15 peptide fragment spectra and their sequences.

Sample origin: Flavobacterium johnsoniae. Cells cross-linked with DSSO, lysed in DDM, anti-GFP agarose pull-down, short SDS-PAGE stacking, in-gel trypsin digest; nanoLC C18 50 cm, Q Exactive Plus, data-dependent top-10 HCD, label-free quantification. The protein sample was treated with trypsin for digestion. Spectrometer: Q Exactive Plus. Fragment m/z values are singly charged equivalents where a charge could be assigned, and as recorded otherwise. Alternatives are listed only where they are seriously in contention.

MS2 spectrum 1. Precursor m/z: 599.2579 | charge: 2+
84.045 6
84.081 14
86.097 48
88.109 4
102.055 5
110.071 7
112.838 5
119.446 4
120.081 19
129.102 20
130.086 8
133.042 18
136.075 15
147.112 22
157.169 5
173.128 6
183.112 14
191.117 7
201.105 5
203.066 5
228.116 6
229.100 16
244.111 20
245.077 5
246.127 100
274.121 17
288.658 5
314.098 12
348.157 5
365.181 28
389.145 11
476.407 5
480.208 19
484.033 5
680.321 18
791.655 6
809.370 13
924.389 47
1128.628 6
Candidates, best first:
1. DSWIDESMSK (confidence 90%)
Mods: none | Theoretical neutral mass: 1196.5020 Da | Explained intensity: 32% | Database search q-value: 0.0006 | Observed mass: 1196.501 Da
Ions assigned: 86.097 [imm. L/I] | 365.181 [y3] | 147.112 [y1] | 129.102 [y1-H2O] | 84.081 [imm. K-NH3] | 809.370 [y7] | 389.145 [b3] | 130.086 [y1-NH3] | 84.045 [imm. E-H2O] | 102.055 [imm. E] | 348.157 [y3-NH3] | 203.066 [b2]

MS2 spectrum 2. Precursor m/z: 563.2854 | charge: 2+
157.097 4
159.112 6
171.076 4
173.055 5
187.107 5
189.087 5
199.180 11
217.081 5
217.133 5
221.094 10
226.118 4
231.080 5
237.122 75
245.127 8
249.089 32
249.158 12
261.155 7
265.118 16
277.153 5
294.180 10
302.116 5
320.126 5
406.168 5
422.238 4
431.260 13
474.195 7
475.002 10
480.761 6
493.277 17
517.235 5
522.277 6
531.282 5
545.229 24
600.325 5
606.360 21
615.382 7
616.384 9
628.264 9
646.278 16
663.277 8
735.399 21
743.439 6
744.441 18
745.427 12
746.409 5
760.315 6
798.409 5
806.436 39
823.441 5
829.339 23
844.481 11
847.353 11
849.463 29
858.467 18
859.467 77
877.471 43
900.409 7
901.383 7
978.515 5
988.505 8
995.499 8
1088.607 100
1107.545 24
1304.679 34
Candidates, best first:
1. M[+15.9949]TAAEIAQFK (confidence 99%)
Mods: oxidation on M1 | Theoretical neutral mass: 1124.5536 Da | Explained intensity: 33% | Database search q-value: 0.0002 | Observed mass: 1124.556 Da
Ions assigned: 859.467 [y8-H2O] | 877.471 [y8] | 806.436 [y7] | 249.089 [b2] | 735.399 [y6] | 606.360 [y5] | 493.277 [y4] | 221.094 [a2] | 294.180 [y2] | 480.761 [y9-H2O(2+)] | 978.515 [y9] | 231.080 [b2-H2O] | 302.116 [b3-H2O] | 320.126 [b3] | 531.282 [precursor-CH4SO(2+)] | 277.153 [y2-NH3] | 422.238 [y3]

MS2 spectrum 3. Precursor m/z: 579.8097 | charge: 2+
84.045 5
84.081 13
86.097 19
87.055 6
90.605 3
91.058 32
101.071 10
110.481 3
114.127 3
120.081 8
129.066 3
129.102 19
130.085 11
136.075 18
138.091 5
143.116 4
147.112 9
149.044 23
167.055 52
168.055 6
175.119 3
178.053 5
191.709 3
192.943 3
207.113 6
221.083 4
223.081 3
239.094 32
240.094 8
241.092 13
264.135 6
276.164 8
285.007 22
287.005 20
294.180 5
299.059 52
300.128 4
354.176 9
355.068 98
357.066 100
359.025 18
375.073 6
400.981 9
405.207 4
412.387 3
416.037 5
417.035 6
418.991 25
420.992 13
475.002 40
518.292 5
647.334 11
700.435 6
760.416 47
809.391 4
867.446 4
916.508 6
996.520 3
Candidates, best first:
1. GANGVIEIETR (confidence 90%)
Mods: none | Theoretical neutral mass: 1157.6041 Da | Explained intensity: 15% | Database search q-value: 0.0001 | Observed mass: 1157.605 Da
Ions assigned: 760.416 [y6] | 86.097 [imm. L/I] | 647.334 [y5] | 101.071 [a2] | 276.164 [y2] | 87.055 [imm. N] | 916.508 [y8] | 84.045 [imm. E-H2O] | 518.292 [y4] | 405.207 [y3] | 300.128 [b4] | 175.119 [y1] | 129.066 [b2]

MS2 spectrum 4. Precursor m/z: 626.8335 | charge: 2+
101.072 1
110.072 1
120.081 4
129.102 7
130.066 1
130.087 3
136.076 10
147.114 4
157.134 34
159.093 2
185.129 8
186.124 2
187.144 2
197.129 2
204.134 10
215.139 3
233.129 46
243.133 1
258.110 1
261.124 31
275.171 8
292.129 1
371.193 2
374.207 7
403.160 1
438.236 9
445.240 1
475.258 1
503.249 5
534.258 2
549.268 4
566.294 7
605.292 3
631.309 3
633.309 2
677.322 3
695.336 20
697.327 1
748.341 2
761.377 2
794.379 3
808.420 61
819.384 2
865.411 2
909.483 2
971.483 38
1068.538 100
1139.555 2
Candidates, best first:
1. AIPYLEQYAGK (confidence 99%)
Mods: none | Theoretical neutral mass: 1251.6499 Da | Explained intensity: 92% | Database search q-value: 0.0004 | Observed mass: 1251.652 Da
Ions assigned: 1068.538 [y9] | 808.420 [y7] | 233.129 [int PY-CO] | 971.483 [y8] | 157.134 [a2] | 261.124 [int PY] | 695.336 [y6] | 204.134 [y2] | 136.076 [imm. Y] | 438.236 [y4] | 185.129 [b2] | 275.171 [y3] | 129.102 [y1-H2O] | 374.207 [int IPY] | 566.294 [y5] | 503.249 [int PYLE] | 147.114 [y1] | 549.268 [y5-NH3] | 631.309 [int PYLEQ] | 677.322 [y6-H2O] | 130.087 [y1-NH3] | 215.139 [int LE-CO] | 371.193 [int LEQ] | 534.258 [int YLEQ] | 186.124 [y2-H2O] | 101.072 [imm. Q] | 258.110 [int EQ] | 292.129 [int QY] | 243.133 [int LE] | 445.240 [b4]

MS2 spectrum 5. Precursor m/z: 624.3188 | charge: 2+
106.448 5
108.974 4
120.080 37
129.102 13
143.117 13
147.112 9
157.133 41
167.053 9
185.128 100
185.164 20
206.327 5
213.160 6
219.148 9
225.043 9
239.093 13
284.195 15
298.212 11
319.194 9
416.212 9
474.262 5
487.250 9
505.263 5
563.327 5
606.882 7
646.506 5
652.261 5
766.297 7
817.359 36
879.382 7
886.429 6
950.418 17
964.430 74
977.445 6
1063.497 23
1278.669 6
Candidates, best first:
1. ALIAINEM[+15.9949]NDK (confidence 99%)
Mods: oxidation on M8 | Theoretical neutral mass: 1246.6227 Da | Explained intensity: 42% | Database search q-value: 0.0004 | Observed mass: 1246.623 Da
Ions assigned: 185.128 [b2] | 157.133 [a2] | 1063.497 [y9] | 950.418 [y8] | 129.102 [y1-H2O] | 298.212 [b3] | 147.112 [y1] | 766.297 [y6] | 879.382 [y7] | 652.261 [y5]

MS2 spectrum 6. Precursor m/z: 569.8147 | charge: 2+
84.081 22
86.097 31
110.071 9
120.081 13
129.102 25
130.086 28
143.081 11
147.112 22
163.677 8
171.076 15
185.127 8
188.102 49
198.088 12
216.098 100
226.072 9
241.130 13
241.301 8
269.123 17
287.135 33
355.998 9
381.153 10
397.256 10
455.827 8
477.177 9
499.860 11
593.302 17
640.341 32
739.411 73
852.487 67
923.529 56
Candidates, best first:
1. NTAIVENHLK (confidence 99%)
Mods: none | Theoretical neutral mass: 1137.6142 Da | Explained intensity: 82% | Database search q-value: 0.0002 | Observed mass: 1137.615 Da
Ions assigned: 216.098 [b2] | 739.411 [y6] | 852.487 [y7] | 923.529 [y8] | 188.102 [a2] | 287.135 [b3] | 640.341 [y5] | 86.097 [imm. L/I] | 130.086 [y1-NH3] | 129.102 [y1-H2O] | 147.112 [y1] | 84.081 [imm. K-NH3] | 269.123 [b3-H2O] | 198.088 [b2-H2O] | 397.256 [y3] | 381.153 [int ENH] | 110.071 [imm. H] | 185.127 [int AI]

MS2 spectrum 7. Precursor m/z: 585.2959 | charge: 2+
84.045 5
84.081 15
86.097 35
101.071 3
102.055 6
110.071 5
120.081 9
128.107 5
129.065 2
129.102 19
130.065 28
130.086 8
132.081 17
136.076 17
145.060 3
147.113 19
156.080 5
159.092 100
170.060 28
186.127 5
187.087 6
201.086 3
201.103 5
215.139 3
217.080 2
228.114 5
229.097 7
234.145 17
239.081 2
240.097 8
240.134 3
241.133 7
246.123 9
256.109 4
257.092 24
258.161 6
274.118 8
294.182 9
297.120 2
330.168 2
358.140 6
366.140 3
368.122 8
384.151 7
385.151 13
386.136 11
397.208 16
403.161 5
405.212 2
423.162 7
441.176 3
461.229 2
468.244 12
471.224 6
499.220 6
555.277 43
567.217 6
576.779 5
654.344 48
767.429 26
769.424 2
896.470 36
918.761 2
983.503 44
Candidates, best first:
1. WSEIVSAYSK (confidence 99%)
Mods: none | Theoretical neutral mass: 1168.5764 Da | Explained intensity: 66% | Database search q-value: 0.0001 | Observed mass: 1168.577 Da
Ions assigned: 159.092 [imm. W] | 654.344 [y6] | 983.503 [y9] | 555.277 [y5] | 896.470 [y8] | 86.097 [imm. L/I] | 767.429 [y7] | 129.102 [y1-H2O] | 147.113 [y1] | 136.076 [imm. Y] | 234.145 [y2] | 397.208 [y3] | 84.081 [imm. K-NH3] | 385.151 [b3-H2O] | 468.244 [y4] | 246.123 [a2] | 274.118 [b2] | 130.086 [y1-NH3] | 102.055 [imm. E] | 576.779 [precursor-NH3(2+)] | 84.045 [imm. E-H2O] | 403.161 [b3] | 256.109 [b2-H2O] | 330.168 [int SEI] | 217.080 [int SE]

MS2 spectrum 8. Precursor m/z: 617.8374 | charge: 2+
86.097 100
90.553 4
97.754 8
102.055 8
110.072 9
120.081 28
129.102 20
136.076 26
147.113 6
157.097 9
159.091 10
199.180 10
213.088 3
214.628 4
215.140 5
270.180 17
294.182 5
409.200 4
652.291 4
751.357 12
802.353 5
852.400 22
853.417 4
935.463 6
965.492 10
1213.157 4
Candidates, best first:
1. GVIITVENFDK (confidence 99%)
Mods: none | Theoretical neutral mass: 1233.6605 Da | Explained intensity: 71% | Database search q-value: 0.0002 | Observed mass: 1233.660 Da
Ions assigned: 86.097 [imm. L/I] | 120.081 [imm. F] | 852.400 [y7] | 129.102 [a2] | 270.180 [b3] | 751.357 [y6] | 965.492 [y8] | 157.097 [b2] | 102.055 [imm. E] | 147.113 [y1] | 215.140 [int IT] | 652.291 [y5]

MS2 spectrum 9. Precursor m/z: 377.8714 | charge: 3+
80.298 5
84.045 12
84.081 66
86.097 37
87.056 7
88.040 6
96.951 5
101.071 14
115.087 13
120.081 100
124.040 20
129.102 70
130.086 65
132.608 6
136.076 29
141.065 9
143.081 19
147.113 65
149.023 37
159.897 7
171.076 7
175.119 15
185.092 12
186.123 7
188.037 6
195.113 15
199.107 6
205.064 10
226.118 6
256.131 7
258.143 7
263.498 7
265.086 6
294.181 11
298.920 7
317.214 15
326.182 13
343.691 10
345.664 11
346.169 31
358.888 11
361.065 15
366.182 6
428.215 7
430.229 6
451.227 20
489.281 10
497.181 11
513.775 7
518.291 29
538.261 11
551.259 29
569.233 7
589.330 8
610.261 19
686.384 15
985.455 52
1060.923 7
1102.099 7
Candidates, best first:
1. AATTTPAAATQK (confidence 90%)
Mods: none | Theoretical neutral mass: 1130.5932 Da | Explained intensity: 38% | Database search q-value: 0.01 | Observed mass: 1130.592 Da
Ions assigned: 129.102 [y1-H2O] | 84.081 [imm. K-NH3] | 130.086 [y1-NH3] | 147.113 [y1] | 518.291 [y5] | 143.081 [b2] | 686.384 [y7] | 101.071 [imm. Q] | 115.087 [a2] | 84.045 [imm. Q-NH3] | 343.691 [y7(2+)] | 589.330 [y6] | 258.143 [y2-NH3] | 428.215 [b5-H2O] | 430.229 [y4-NH3] | 226.118 [b3-H2O]

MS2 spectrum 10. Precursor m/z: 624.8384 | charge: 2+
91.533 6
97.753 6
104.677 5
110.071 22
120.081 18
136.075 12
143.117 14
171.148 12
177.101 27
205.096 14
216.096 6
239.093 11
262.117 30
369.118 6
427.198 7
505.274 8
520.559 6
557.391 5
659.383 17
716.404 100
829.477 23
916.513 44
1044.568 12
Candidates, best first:
1. GFGASIGGTGLVGR (confidence 90%)
Mods: none | Theoretical neutral mass: 1247.6622 Da | Explained intensity: 71% | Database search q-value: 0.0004 | Observed mass: 1247.662 Da
Ions assigned: 716.404 [y8] | 916.513 [y10] | 262.117 [b3] | 177.101 [a2] | 829.477 [y9] | 120.081 [imm. F] | 659.383 [y7] | 205.096 [b2] | 1044.568 [y12] | 216.096 [int GAS]

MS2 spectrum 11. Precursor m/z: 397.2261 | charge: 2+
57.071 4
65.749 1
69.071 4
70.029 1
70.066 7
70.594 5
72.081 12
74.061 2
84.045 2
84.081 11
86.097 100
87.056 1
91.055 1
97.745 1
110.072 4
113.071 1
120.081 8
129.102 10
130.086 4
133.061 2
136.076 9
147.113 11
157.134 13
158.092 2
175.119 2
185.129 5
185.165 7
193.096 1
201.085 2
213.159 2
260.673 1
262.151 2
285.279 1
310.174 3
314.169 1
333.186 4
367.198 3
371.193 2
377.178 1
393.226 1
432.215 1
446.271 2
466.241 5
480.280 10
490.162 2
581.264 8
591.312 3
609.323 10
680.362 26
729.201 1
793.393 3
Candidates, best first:
1. IAELGYK (confidence 99%)
Mods: none | Theoretical neutral mass: 792.4382 Da | Explained intensity: 68% | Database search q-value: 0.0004 | Observed mass: 792.438 Da
Ions assigned: 86.097 [imm. L/I] | 680.362 [y6] | 157.134 [a2] | 147.113 [y1] | 84.081 [imm. K-NH3] | 480.280 [y4] | 129.102 [y1-H2O] | 609.323 [y5] | 136.076 [imm. Y] | 185.129 [b2] | 130.086 [y1-NH3] | 367.198 [y3] | 310.174 [y2] | 591.312 [y5-H2O] | 84.045 [imm. E-H2O] | 201.085 [int AE] | 371.193 [int AELG] | 314.169 [b3]

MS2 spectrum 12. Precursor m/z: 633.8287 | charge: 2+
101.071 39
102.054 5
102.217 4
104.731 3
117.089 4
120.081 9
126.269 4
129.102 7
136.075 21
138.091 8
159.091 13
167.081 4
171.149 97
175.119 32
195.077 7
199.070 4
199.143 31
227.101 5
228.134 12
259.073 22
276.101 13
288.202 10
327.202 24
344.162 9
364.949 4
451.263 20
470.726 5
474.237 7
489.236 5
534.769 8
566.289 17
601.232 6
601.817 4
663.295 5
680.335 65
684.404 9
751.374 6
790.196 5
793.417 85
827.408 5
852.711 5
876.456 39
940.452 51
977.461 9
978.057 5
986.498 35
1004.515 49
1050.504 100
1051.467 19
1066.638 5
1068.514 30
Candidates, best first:
1. VVQM[+15.9949]LNDYLR (confidence 99%)
Mods: oxidation on M4 | Theoretical neutral mass: 1265.6438 Da | Explained intensity: 76% | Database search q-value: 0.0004 | Observed mass: 1265.643 Da
Ions assigned: 1050.504 [y8-H2O] | 171.149 [a2] | 793.417 [y6] | 680.335 [y5] | 940.452 [y7] | 1004.515 [y8-CH4SO] | 101.071 [imm. Q] | 876.456 [y7-CH4SO] | 175.119 [y1] | 199.143 [b2] | 1068.514 [y8] | 327.202 [b3] | 136.075 [imm. Y] | 451.263 [y3] | 566.289 [y4] | 276.101 [int QM[+15.9949]] | 228.134 [int VQ] | 288.202 [y2] | 474.237 [b4] | 470.726 [y7(2+)]

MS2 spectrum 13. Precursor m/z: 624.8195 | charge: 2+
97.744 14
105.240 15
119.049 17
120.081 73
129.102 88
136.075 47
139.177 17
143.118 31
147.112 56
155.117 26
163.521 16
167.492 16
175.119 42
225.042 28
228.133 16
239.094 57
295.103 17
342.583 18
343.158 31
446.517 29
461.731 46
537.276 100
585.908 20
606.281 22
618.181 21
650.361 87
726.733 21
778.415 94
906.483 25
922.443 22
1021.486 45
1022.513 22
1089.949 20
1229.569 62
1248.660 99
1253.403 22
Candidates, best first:
1. AGVDQQIGSAFR (confidence 99%)
Mods: none | Theoretical neutral mass: 1247.6258 Da | Explained intensity: 37% | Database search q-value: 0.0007 | Observed mass: 1247.624 Da
Ions assigned: 537.276 [y5] | 778.415 [y7] | 650.361 [y6] | 120.081 [imm. F] | 1021.486 [y9] | 175.119 [y1] | 343.158 [b4] | 906.483 [y8] | 228.133 [b3]

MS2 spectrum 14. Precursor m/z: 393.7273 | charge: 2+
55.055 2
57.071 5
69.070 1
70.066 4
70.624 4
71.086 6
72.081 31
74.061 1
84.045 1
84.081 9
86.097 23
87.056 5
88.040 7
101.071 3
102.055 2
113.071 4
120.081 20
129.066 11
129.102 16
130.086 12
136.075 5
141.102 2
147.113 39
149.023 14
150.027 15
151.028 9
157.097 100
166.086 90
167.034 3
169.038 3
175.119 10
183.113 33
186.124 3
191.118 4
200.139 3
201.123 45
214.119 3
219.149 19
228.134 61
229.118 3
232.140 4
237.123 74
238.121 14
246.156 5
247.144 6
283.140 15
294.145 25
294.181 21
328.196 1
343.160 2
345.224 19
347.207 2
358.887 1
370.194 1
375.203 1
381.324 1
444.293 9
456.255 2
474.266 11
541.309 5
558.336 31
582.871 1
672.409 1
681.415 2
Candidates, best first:
1. DLNVVAR (confidence 98%)
Mods: none | Theoretical neutral mass: 785.4396 Da | Explained intensity: 22% | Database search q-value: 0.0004 | Observed mass: 785.440 Da
Ions assigned: 201.123 [a2] | 558.336 [y5] | 72.081 [imm. V] | 86.097 [imm. L/I] | 345.224 [y3] | 175.119 [y1] | 444.293 [y4] | 88.040 [a1] | 87.056 [imm. N] | 246.156 [y2] | 229.118 [b2] | 343.160 [b3] | 328.196 [y3-NH3]

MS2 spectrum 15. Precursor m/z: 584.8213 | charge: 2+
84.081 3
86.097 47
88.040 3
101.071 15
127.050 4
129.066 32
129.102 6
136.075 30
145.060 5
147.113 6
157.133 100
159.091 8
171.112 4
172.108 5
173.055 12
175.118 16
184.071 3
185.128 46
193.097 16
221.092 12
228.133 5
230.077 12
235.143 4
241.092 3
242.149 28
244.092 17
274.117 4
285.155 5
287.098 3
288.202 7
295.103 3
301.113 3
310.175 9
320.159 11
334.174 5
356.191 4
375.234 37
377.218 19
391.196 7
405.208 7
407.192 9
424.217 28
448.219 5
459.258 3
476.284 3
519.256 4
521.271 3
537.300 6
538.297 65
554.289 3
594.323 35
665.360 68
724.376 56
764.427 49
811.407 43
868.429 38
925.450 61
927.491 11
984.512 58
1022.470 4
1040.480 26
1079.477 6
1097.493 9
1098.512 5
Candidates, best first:
1. ALGYVAGINYK (confidence 99%)
Mods: none | Theoretical neutral mass: 1167.6288 Da | Explained intensity: 59% | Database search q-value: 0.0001 | Observed mass: 1167.628 Da
Ions assigned: 157.133 [a2] | 665.360 [y6] | 984.512 [y9] | 764.427 [y7] | 86.097 [imm. L/I] | 185.128 [b2] | 594.323 [y5] | 129.066 [int AG] | 136.075 [imm. Y] | 242.149 [b3] | 424.217 [y3] | 377.218 [a4] | 193.097 [int GY-CO] | 101.071 [int AG-CO] | 221.092 [int GY] | 927.491 [y8] | 320.159 [int GYV] | 310.175 [y2] | 407.192 [y3-NH3] | 405.208 [b4] | 391.196 [int INY] | 129.102 [y1-H2O] | 147.113 [y1] | 537.300 [y4] | 285.155 [int GIN] | 334.174 [int LGY] | 228.133 [int IN] | 448.219 [int GINY] | 356.191 [int AGIN] | 171.112 [int LG] | 84.081 [imm. K-NH3]